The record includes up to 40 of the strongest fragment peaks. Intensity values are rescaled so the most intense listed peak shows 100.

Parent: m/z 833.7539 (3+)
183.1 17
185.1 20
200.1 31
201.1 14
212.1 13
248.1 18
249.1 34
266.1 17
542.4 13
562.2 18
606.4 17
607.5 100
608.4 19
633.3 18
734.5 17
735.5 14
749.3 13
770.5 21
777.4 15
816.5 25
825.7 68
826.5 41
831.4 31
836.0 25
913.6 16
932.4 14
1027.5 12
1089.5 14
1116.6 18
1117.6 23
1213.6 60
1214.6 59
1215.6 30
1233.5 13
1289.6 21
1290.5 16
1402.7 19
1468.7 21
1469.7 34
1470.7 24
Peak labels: no ion series assigned
Peptide matches: none found
Neutral mass: 2498.240 Da

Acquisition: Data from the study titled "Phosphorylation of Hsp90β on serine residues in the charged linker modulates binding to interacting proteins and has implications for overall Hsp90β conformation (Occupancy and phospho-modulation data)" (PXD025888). Taxon: Homo sapiens. Which instrument? Orbitrap Fusion. Fragment m/z values are accurate only to about 0.5.